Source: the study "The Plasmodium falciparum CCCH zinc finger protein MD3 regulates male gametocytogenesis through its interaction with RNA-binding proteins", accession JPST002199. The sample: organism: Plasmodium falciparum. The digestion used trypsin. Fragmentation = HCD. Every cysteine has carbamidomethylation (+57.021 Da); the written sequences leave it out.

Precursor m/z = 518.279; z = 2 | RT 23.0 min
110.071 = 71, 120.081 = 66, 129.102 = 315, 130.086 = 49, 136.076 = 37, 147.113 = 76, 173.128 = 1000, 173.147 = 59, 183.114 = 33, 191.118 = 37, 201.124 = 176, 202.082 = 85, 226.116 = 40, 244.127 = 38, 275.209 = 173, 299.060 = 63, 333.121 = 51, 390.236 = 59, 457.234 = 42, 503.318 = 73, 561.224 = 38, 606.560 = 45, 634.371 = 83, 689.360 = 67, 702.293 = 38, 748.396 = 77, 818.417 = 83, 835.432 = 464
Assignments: 129.102 = y(1)-H2O, 130.086 = y(1)-NH3, 147.113 = y(1), 173.128 = a(2), 183.114 = b(2)-H2O, 201.124 = b(2), 202.082 = int SN, 275.209 = y(2), 333.121 = int SNM, 390.236 = y(3), 503.318 = y(4), 634.371 = y(5), 748.396 = y(6), 818.417 = y(7)-NH3, 835.432 = y(7)
Best match: SLSNMLDKK
Confidence: 99%
Mods: none | Molecular formula: C43H78N12O15S | Precursor neutral mass: 1034.543 Da